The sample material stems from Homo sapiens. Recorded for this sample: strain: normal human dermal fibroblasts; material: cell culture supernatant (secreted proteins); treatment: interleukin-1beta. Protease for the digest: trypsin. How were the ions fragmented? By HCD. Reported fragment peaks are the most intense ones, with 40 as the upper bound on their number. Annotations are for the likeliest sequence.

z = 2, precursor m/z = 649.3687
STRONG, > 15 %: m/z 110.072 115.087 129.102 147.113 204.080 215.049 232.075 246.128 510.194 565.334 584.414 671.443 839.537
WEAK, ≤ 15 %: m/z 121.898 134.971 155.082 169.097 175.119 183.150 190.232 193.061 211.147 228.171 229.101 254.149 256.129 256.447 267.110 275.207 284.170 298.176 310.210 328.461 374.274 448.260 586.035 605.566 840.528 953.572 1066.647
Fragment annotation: 232.075 b2, 839.537 y8, 129.102 y1-H2O, 565.334 int(PASPIV), 204.080 a2, 584.414 y5, 147.113 y1, 671.443 y6, 256.129 int(PAS), 953.572 y9, 275.207 y2, 1066.647 y10, 298.176 int(SPI), 374.274 y3, 310.210 int(PIV)
What it could be:
1. AC(cam)LNPASPIVKK (confidence 99%)
Calculated monoisotopic mass: 1296.7224 Da
Bond coverage: 8 of 11
Protein: Growth-regulated alpha protein (CXCL1, P09341)
Taxon: Homo sapiens
Observed mass: 1296.723 Da